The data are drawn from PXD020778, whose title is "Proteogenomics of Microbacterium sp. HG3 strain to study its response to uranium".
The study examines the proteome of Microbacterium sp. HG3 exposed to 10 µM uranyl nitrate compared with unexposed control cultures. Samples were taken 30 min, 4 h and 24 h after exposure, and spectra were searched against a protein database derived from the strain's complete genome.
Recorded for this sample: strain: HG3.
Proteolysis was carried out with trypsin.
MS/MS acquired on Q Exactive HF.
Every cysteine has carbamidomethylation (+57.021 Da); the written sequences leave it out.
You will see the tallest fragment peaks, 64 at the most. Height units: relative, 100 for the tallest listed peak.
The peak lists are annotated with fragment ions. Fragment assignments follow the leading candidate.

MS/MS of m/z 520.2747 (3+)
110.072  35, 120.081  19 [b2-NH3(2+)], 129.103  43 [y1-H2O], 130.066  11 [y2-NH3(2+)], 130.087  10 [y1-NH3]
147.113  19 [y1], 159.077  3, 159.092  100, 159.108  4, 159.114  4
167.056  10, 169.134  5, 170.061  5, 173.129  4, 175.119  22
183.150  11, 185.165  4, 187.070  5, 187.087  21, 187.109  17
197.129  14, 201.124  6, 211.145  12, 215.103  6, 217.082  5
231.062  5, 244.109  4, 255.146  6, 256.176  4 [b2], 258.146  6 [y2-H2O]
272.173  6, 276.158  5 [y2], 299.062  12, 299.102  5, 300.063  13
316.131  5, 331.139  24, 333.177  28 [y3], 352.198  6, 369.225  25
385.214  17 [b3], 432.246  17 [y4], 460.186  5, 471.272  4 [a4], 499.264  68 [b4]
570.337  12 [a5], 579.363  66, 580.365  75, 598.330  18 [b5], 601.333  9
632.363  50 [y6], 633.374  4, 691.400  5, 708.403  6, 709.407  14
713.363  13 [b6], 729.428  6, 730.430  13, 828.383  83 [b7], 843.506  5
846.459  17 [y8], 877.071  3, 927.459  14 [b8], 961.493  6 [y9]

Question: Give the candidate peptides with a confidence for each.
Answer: RVENVDDVLSVGQ(deam)K - 0.99

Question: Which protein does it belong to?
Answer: Polyribonucleotide nucleotidyltransferase (pnp, A0AAJ5SH08, Microbacterium maritypicum), residues 708 to 721.

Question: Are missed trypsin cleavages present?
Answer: 1, after R1.

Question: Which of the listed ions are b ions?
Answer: b2, b3, b4, b5, b6, b7 and b8.

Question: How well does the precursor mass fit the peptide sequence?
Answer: m/z (calc) = 520.2739; error = +1.6 ppm.